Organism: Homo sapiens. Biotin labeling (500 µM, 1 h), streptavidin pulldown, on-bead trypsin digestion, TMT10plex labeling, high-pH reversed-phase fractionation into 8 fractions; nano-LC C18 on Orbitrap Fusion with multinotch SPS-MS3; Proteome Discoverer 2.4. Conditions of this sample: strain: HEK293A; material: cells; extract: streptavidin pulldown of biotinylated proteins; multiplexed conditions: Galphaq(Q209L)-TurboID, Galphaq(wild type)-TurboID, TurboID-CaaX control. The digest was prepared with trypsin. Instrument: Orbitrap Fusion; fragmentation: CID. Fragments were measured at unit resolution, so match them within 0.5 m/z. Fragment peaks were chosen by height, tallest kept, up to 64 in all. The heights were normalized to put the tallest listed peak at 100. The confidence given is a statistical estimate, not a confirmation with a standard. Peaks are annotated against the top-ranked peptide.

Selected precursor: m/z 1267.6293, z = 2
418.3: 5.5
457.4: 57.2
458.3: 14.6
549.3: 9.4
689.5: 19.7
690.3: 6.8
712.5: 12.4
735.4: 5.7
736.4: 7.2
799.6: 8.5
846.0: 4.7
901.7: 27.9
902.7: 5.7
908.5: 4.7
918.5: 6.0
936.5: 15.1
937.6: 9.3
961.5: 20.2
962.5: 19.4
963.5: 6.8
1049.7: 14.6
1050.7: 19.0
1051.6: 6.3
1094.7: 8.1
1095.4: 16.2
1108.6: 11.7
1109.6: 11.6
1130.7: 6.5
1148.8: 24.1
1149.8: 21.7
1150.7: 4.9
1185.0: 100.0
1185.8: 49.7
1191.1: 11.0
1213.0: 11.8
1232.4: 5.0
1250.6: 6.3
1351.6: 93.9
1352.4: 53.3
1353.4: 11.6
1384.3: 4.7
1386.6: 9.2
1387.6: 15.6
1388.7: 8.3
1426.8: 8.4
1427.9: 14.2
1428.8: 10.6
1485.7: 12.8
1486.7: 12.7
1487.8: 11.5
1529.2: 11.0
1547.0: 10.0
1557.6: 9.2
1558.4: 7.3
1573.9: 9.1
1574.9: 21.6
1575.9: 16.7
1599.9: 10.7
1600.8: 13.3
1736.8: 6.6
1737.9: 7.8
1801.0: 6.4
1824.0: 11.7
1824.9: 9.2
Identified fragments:
418.3: b1
457.4: y4
458.3: y4 isotope
549.3: b2
712.5: b3
735.4: y6
799.6: b4
908.5: a5
918.5: b5-H2O
936.5: b5
937.6: b5 isotope
961.5: y8
1049.7: b6
1108.6: y9
1130.7: b7-H2O
1148.8: b7
1149.8: b7 isotope
1386.6: y11
1426.8: b9
1485.7: y12
1486.7: y12 isotope
1573.9: b10
First choice: [+304.2071]-IMYSHLVDYFPEYDGPQR - 99%
Monoisotopic mass: 2533.2272 Da
Matched intensity: 30%
Bond coverage: 11 of 17
Protein: Guanine nucleotide-binding protein G(q) subunit alpha (GNAQ, P50148)
Location: 283-300
Taxon: Homo sapiens
Neutral mass: 2533.244 Da